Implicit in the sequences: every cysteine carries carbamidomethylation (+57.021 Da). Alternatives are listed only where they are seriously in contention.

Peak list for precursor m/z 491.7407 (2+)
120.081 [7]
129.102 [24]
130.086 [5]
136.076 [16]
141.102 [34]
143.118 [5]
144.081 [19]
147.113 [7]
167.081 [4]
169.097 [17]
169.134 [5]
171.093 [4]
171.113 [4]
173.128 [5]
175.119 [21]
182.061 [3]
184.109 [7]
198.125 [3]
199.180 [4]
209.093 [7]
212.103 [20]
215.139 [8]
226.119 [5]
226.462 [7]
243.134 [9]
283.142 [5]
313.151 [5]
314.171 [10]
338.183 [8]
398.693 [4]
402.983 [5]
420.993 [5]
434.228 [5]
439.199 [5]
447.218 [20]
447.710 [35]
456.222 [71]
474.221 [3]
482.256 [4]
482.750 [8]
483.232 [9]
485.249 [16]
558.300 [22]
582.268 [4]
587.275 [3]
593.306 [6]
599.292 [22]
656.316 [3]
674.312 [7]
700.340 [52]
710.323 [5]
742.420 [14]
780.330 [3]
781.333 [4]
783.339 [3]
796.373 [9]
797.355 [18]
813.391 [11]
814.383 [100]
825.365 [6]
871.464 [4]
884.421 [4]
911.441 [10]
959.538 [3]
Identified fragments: {"175.12": "y1", "338.18": "y2", "485.25": "y3", "599.29": "y4", "700.34": "y5", "814.38": "y6", "911.44": "y7", "456.22": "y7^2+", "169.10": "b2", "283.14": "b3", "582.27": "y4-NH3", "796.37": "y6-H2O", "797.36": "y6-NH3", "398.69": "y6-H2O^2+", "447.22": "y7-H2O^2+", "447.71": "y7-NH3^2+", "141.10": "a2", "483.23": "p-NH3^2+", "184.11": "internal-PN-CO", "212.10": "internal-PN", "313.15": "internal-PNT", "120.08": "imm F", "136.08": "imm Y"}
Peptide matches: {"APNTNFYR": "99%"}
PTMs: none; Calculated monoisotopic mass: 981.4668 Da; Precursor mass error: +0.0 ppm; Explained intensity: 65%; Bonds covered: 7 of 7; Neutral mass: 981.467 Da; Residues whose order the peaks leave open: none

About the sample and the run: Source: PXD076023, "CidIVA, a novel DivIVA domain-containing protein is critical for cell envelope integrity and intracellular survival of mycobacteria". Sample conditions: organism: Mycobacterium smegmatis; material: cell lysate immunoprecipitate; treatment: anti-FLAG pull-down; time: 12 h growth. Proteins were proteolysed with trypsin. Recorded with HCD fragmentation (instrument: orbitrap).